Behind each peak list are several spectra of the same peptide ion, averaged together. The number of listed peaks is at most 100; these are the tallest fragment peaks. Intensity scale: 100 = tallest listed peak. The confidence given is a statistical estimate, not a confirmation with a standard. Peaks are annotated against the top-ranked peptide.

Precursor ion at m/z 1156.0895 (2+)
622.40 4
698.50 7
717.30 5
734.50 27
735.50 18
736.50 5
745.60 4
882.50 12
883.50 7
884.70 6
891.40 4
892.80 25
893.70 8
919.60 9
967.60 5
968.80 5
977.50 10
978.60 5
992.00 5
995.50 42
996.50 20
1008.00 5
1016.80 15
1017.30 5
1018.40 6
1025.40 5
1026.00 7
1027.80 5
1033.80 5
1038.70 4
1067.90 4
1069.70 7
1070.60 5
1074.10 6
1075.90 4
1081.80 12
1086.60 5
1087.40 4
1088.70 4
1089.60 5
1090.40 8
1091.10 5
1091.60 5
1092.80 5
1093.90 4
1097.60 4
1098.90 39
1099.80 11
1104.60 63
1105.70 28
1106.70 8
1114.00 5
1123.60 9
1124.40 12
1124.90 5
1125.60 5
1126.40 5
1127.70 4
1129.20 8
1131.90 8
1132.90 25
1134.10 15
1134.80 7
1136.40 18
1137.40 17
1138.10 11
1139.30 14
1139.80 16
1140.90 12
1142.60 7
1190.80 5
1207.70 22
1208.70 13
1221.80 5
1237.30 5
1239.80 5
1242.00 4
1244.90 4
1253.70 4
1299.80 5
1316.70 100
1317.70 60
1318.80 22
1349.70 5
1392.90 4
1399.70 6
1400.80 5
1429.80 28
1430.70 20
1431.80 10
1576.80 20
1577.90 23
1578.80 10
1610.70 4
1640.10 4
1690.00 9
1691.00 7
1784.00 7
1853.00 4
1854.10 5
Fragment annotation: 622.40 = b6, 734.50 = y6, 882.50 = b8, 883.50 = b8 iso1, 919.60 = y8, 967.60 = a9, 977.50 = b9-H2O, 995.50 = b9, 996.50 = b9 iso1, 1086.60 = y10-H2O, 1098.90 = y20^2, 1104.60 = y10, 1105.70 = y10 iso1, 1207.70 = b11, 1208.70 = b11 iso1, 1316.70 = y12, 1317.70 = y12 iso1, 1429.80 = y13, 1430.70 = y13 iso1, 1576.80 = y14, 1577.90 = b15, 1578.80 = b15 iso1, 1690.00 = y15, 1691.00 = y15 iso1, 1853.00 = y16, 1854.10 = y16 iso1
Possible sequences:
1. DKSGAYLFLPDGQGQPYVSLR 0.99
Modifications: none
Calculated mass: 2310.1644 Da
Backbone bonds with an ion: 9 of 20
Source protein: Alpha-mannosidase 2 (Man2a1, P28494)
Residues: 804-824

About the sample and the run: Biological source: Rattus norvegicus. Tandem mass spectra were obtained by CID. Fragment masses are of low resolution, good to about 0.5 m/z.